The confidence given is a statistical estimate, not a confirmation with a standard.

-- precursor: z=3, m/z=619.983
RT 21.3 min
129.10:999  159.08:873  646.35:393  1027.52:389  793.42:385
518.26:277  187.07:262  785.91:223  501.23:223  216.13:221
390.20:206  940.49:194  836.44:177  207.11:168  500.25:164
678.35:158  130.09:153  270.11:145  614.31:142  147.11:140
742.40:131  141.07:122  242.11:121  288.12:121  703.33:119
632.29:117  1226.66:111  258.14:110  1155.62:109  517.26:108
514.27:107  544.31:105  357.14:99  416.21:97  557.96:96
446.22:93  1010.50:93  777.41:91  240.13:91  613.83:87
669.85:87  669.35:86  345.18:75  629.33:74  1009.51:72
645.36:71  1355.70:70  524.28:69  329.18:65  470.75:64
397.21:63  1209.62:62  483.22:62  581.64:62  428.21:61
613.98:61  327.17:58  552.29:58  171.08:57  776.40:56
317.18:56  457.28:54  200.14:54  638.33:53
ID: DATSKEAKSFFKQNEK - high
Mods: none
Monoisotopic mass: 1856.9268 Da
Cleavages seen: 14 of 15
From protein: Craniofacial development protein 1 (CFDP1, Q9UEE9)
Precursor neutral mass: 1856.927 Da
Order not shown by the fragments: N14-E15
Explained peaks: 147.11 y1 +K; 390.20 y3 +NE; 518.26 y4 +Q; 646.35 y5 +K; 793.42 y6 +F; 397.21 y6++; 940.49 y7 +F; 470.75 y7++; 1027.52 y8 +S; 514.27 y8++; 1155.62 y9 +K; 1226.66 y10 +A; 613.83 y10++; 1355.70 y11 +E; 678.35 y11++; 742.40 y12++ +K; 785.91 y13++ +S; 524.28 y13+++; 836.44 y14++ +T; 557.96 y14+++; 581.64 y15+++ +A; 187.07 b2 +DA; 288.12 b3 +T; 632.29 b6 +SKE; 703.33 b7 +A; 416.21 b8++ +K; 129.10 y1-H2O; 130.09 y1-NH3; 258.14 y2-H2O; 500.25 y4-H2O; 501.23 y4-NH3; 629.33 y5-NH3; 776.40 y6-NH3; 1009.51 y8-H2O; 1010.50 y8-NH3; 669.35 y11-H2O++; 777.41 y13-NH3++; 270.11 b3-H2O; 357.14 b4-H2O; 159.08 a2; 613.98 parent-H2O+++; 614.31 parent-NH3+++; 200.14 int. AK; 216.13 int. SK; 317.18 int. TSK; 327.17 int. SKE-H2O; 329.18 int. KEA; 345.18 int. SKE; 446.22 int. TSKE; 457.28 int. KEAK; 669.85 y11-H2O++ 13C

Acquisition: organism=Homo sapiens. Dissociation method: HCD.